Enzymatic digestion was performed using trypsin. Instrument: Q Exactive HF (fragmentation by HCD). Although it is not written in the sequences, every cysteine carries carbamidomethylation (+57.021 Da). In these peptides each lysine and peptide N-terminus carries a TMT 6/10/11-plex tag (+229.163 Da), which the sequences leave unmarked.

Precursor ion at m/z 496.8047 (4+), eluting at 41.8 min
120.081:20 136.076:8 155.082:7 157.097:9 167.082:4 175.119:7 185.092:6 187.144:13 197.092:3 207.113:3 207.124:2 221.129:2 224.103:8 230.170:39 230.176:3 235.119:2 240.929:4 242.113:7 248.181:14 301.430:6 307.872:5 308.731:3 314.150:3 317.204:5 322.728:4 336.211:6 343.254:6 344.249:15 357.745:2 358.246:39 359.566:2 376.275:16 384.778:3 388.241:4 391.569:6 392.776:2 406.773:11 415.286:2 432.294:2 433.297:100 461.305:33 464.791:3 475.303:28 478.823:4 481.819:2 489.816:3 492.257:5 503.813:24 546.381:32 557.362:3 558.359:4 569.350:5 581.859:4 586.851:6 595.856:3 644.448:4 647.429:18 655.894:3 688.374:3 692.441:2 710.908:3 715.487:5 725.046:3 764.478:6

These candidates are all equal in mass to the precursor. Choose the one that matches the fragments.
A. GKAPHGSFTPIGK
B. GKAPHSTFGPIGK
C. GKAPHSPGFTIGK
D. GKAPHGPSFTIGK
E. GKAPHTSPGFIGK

D, which is GKAPHGPSFTIGK. Matching the b and y ions to the spectrum gives 12 for A, 11 for B, 12 for C, 14 for D and 11 for E.

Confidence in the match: 99%
Matched peaks: y2 = 433.297, cleaved tag = 230.170, b3++ = 358.246, y3 = 546.381, b5++ = 475.303, b6++ = 503.813, imm(F) = 120.081, y4 = 647.429, y1 = 376.275, b4++ = 406.773, int(PS-CO) = 157.097, int(GPS-H2O) = 224.103, int(GPS) = 242.113, int(GP) = 155.082, int(PS) = 185.092, b8-H2O++ = 586.851, b6+++ = 336.211, b5+++ = 317.204, b3 = 715.487, b2++ = 322.728, int(PS-H2O) = 167.082, b2 = 644.448, b8++ = 595.856, b10-H2O++ = 710.908, int(PH) = 235.119, y2-H2O = 415.286, int(PH-CO) = 207.124